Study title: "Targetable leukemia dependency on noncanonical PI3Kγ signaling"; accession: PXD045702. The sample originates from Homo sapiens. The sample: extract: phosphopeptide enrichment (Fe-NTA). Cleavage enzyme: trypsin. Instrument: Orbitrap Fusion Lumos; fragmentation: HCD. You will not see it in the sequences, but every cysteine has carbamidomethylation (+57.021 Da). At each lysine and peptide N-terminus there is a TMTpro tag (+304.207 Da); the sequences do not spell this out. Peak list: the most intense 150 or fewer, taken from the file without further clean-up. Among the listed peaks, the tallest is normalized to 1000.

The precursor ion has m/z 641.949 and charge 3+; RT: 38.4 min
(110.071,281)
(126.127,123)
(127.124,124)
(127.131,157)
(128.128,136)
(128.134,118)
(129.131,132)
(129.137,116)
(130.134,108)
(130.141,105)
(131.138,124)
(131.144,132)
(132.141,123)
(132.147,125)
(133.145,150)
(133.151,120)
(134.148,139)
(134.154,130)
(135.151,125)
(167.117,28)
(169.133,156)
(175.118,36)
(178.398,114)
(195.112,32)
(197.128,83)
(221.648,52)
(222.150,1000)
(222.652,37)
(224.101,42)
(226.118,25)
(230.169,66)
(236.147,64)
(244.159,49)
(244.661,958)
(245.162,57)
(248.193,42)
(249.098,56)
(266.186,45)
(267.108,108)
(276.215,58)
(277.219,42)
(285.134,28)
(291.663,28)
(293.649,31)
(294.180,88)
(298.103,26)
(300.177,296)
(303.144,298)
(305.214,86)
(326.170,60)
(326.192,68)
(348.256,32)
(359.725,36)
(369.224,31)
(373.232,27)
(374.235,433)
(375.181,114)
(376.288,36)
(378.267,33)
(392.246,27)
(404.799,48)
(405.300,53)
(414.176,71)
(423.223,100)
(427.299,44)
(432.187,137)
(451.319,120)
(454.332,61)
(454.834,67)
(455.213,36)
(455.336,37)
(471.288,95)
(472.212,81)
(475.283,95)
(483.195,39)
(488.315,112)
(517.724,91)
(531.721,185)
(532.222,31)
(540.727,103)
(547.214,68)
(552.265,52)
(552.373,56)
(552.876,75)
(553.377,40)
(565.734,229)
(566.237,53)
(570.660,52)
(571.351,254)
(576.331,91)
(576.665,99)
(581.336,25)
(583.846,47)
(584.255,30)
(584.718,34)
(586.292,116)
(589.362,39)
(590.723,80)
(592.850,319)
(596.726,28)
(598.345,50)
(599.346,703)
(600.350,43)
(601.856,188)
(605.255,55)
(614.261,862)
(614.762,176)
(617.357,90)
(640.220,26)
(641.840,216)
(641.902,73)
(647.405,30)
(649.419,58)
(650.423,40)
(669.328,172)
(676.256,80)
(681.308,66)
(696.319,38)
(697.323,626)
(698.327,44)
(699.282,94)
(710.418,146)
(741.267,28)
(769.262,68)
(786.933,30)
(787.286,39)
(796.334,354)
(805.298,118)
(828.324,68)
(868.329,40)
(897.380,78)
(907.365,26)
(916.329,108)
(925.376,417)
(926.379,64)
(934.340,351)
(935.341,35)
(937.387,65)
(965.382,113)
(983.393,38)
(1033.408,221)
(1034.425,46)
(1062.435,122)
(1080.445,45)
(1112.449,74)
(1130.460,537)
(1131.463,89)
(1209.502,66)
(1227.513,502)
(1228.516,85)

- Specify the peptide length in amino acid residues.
  It has 13 residues.

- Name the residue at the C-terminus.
  Phenylalanine, F.

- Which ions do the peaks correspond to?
  y2 +HF at 303.14, y3 +E at 432.19, y4 +D at 547.21, y5 +E at 676.26, y6 +E at 805.30, y7 +E at 934.34, y8 +V at 1033.41, y9 +P at 1130.46, y9²⁺ at 565.73, y10 +P at 1227.51, y10²⁺ at 614.26, b1 +S[Phospho] at 472.21, b3 +PQ at 697.32, y2-H2O at 285.13, y3-H2O at 414.18, y6-H2O at 787.29, y7-H2O at 916.33, y9-H2O at 1112.45, y10-H2O at 1209.50, y10-H2O²⁺ at 605.26, b2-H3PO4 at 471.29, b3-H3PO4 at 599.35, a3 at 669.33, int. PPV at 294.18, int. PVE at 326.17, int. PPVE at 423.22, int. PVEE at 455.21, int. PPVEE at 552.27, int. PVEEE at 584.26, int. PPVEEE at 681.31, int. PVEEED at 699.28, imm. H at 110.07, tag ion at 305.21, tag reporter at 126.13, tag reporter at 127.12, tag reporter at 127.13, tag reporter at 128.13, tag reporter at 128.13, tag reporter at 129.13, tag reporter at 129.14, tag reporter at 130.13, tag reporter at 130.14, tag reporter at 131.14, tag reporter at 131.14, tag reporter at 132.14, tag reporter at 132.15, tag reporter at 133.15, tag reporter at 133.15, tag reporter at 134.15, tag reporter at 134.15, tag reporter at 135.15, y9²⁺ iso1 at 566.24, b3-H3PO4 iso1 at 600.35, y10²⁺ iso1 at 614.76, b3 iso1 at 698.33, y7 iso1 at 935.34, y9 iso1 at 1131.46, y10 iso1 at 1228.52

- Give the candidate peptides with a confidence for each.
  S[Phospho]PQPPVEEEDEHF
Match probability: 0.99